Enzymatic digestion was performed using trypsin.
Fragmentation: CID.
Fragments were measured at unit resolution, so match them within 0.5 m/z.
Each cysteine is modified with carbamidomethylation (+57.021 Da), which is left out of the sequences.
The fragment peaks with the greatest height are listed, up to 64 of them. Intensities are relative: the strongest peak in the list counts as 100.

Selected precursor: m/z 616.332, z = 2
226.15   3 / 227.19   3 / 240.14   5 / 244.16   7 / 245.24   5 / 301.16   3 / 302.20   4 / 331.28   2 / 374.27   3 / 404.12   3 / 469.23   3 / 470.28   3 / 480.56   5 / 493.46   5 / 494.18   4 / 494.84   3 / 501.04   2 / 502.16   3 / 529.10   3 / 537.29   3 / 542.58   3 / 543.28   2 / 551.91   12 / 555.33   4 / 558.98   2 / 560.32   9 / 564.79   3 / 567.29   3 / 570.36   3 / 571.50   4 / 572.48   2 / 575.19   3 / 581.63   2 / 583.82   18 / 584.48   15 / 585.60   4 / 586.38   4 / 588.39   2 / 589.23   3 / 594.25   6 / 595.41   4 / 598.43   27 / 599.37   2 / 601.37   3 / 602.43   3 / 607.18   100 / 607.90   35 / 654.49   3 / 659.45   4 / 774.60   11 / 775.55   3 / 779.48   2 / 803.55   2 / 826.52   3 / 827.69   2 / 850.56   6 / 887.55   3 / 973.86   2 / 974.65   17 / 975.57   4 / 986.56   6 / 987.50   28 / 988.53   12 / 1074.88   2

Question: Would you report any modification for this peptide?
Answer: None to report.

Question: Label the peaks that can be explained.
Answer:
240.14	b(2)-H2O+
244.16	y(2)+
551.91	y(10)++
555.33	b(5)-H2O+
560.32	y(5)+
607.18	p-H2O++
654.49	b(6)-H2O+
659.45	y(6)+
774.60	y(7)+
775.55	y(7)+ isotope
974.65	y(9)+
975.57	y(9)+ isotope

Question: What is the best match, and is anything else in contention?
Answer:
#1 EKSIDVTNTPK (prob. 99%)

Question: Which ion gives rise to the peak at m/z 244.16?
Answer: The peak at m/z 244.16 is y(2)+: the last 2 residues (PK), charge 1+.

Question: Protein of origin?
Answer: Putative 2-hydroxyacid dehydrogenase SAV2305 (SAV2305, Q99RW8), residues 87 to 97.

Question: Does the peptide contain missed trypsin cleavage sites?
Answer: Missed cleavages: 1; C-terminal to K2.